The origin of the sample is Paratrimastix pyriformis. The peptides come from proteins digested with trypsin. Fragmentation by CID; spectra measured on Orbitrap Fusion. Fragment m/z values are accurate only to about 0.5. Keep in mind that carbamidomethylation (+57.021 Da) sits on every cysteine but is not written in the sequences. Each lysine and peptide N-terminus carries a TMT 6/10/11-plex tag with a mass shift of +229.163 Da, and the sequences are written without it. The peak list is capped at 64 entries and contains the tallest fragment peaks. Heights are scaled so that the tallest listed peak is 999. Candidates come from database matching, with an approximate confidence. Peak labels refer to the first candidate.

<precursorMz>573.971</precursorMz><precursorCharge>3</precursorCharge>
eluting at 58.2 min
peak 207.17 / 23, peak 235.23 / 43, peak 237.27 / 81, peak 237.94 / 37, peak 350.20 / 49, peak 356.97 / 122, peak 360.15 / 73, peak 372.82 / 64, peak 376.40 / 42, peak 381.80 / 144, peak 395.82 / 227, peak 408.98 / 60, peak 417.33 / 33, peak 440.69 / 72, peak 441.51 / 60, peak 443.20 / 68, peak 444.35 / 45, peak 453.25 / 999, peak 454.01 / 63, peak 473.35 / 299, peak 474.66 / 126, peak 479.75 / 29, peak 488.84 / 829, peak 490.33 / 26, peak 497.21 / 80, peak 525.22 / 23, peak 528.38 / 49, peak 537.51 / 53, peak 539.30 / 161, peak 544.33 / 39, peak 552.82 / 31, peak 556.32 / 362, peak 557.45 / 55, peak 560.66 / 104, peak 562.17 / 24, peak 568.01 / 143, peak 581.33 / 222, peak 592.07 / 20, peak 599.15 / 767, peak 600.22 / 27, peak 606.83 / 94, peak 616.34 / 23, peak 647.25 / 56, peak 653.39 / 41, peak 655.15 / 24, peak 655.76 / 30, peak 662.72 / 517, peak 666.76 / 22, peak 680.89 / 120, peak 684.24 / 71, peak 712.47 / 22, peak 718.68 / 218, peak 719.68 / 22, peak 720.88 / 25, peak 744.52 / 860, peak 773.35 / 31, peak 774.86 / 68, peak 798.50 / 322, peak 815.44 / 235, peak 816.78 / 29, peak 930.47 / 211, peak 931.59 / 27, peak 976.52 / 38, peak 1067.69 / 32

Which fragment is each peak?
m/z 360.15: y3+
m/z 647.25: y6+
m/z 744.52: y7+
m/z 372.82: y7++
m/z 815.44: y8+
m/z 930.47: y9+
m/z 1067.69: y10+
m/z 356.97: y10+++
m/z 443.20: b2+
m/z 556.32: b3+
m/z 653.39: b4+
m/z 395.82: b5++
m/z 453.25: b6++
m/z 976.52: b7+
m/z 488.84: b7++
m/z 537.51: b8++
m/z 616.34: b10++
m/z 680.89: b11++
m/z 539.30: b3-NH3+
m/z 568.01: parent-H2O+++
m/z 557.45: b3+ iso1
m/z 931.59: y9+ iso1

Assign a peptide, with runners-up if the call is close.
VNLPHDAPSAEGQR
ID confidence: 0.99

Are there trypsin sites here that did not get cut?
No, none.

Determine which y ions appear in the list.
y3, y6, y7, y8, y9 and y10.